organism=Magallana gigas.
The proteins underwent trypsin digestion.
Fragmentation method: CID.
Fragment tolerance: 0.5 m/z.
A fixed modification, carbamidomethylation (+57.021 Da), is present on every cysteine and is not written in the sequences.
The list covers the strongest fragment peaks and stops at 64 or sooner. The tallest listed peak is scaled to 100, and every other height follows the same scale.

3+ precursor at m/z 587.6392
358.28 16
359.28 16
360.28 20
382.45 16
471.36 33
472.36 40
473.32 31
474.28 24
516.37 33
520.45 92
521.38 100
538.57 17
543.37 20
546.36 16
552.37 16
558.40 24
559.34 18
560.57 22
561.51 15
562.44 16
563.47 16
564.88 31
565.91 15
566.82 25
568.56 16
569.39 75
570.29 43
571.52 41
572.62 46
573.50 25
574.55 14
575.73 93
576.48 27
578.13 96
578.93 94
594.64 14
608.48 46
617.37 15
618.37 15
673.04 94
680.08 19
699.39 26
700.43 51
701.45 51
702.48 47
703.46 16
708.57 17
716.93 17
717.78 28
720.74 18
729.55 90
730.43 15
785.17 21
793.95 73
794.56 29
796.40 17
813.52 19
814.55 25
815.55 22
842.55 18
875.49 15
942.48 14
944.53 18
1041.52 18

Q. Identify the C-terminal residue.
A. Lysine, symbol K.

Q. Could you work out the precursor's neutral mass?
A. It is 1759.896 Da, since (m/z − 1.00728) × 3 gives that value.

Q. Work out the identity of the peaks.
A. 516.37 y8 2+, 546.36 b5, 572.62 b10 2+ or y9 2+, 608.48 y10 2+, 617.37 b6, 673.04 y11 2+, 729.55 y12 2+, 793.95 y13 2+, 875.49 y7

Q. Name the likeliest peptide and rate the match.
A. SSELEALRQETEQLK [0.99]

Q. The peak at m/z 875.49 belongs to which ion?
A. The peak at m/z 875.49 is assigned to y7, which represents the last 7 residues (QETEQLK), charge 1+.

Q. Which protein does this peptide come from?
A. Guanine nucleotide-binding protein subunit beta (CGI_10019080, K1PWZ3), residues 2 to 16.